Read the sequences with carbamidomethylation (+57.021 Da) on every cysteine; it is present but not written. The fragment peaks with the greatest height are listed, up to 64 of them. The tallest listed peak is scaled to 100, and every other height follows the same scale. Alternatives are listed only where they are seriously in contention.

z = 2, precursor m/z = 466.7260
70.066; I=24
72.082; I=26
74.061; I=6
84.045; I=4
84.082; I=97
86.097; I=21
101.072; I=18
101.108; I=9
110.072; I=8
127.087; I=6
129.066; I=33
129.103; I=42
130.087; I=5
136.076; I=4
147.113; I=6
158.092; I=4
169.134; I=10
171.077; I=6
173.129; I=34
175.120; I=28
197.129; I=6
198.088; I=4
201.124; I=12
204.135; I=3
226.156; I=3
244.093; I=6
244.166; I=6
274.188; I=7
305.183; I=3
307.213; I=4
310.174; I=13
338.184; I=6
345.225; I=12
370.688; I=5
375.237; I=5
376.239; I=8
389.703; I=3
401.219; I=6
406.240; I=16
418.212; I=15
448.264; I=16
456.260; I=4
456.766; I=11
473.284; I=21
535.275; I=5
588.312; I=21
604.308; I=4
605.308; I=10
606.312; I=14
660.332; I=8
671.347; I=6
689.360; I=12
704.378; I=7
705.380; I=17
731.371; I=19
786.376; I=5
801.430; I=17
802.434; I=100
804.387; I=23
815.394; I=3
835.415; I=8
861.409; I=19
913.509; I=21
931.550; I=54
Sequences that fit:
  AGS(fo)TDQAVR: good
Mods: formylation on S3
Mass error: +1.6 ppm
Share of listed intensity explained: 27%
Backbone bonds with an ion: 8 of 8
Observed mass: 931.437 Da
Labelled peaks:
175.120	y1
274.188	y2
345.225	y3
473.284	y4
588.312	y5
689.360	y6
804.387	y7
861.409	y8
129.066	b2
244.093	b3
158.092	y1-NH3
456.260	y4-NH3
671.347	y6-H2O
786.376	y7-H2O
101.072	a2
72.082	Imm-V
74.061	Imm-T
84.045	Imm-Q-NH3

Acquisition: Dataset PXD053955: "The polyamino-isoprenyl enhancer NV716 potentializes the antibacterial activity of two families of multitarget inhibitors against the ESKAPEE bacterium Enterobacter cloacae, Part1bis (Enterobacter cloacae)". The sample analysed here came from Enterobacter cloacae. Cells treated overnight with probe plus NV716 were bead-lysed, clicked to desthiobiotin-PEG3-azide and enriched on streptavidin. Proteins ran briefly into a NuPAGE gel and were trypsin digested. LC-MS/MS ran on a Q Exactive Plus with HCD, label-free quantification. The sample: strain: ATCC 23355; material: cell lysate; extract: streptavidin enrichment of click-labelled proteins. Digest: trypsin. These spectra were measured on Q Exactive Plus. Fragments with a clear isotope pattern were recalculated as singly charged ions.